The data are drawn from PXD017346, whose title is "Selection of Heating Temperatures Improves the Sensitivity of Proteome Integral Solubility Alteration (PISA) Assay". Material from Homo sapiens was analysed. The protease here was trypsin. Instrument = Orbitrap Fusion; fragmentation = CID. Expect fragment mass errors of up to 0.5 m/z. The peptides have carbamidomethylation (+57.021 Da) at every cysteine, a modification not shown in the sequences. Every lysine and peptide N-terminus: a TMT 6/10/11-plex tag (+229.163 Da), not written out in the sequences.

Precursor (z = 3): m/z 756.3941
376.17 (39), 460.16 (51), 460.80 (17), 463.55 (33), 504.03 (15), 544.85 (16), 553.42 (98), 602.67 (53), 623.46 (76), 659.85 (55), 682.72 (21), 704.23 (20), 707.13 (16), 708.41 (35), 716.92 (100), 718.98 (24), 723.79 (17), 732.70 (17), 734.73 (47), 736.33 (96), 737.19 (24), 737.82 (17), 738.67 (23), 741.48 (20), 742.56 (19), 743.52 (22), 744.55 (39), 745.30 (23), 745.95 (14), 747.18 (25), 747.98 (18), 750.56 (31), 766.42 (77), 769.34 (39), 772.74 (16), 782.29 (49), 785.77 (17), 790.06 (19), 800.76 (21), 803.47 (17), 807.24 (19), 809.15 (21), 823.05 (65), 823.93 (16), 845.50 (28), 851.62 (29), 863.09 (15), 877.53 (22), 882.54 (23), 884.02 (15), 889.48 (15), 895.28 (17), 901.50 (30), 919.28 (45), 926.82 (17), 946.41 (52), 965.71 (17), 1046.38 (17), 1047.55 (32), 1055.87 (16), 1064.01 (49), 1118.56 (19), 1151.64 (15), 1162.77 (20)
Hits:
- EEFFHWVNNVLCSK - firm
PTMs: only the fixed ones; Chemical formula: C99[13C]8H157N23[15N]2O27S; Monoisotopic mass: 2266.1611 Da; Explained intensity: 48%; Source protein: Peptide-N(4)-(N-acetyl-beta-glucosaminyl)asparagine amidase (NGLY1, Q96IV0); Location: 239-252; Precursor neutral mass: 2266.160 Da
Peak identities: 376.17 [y1]; 460.16 [a2 or b5^2+]; 553.42 [b6^2+]; 602.67 [b7^2+]; 623.46 [y3]; 659.85 [b8^2+]; 716.92 [b9^2+]; 736.33 [y4]; 737.19 [y4 isotope]; 743.52 [y10^2+]; 750.56 [parent-18^3+]; 766.42 [b10^2+]; 782.29 [b4]; 823.05 [b11^2+]; 919.28 [b5]; 946.41 [b13^2+]; 1162.77 [y8]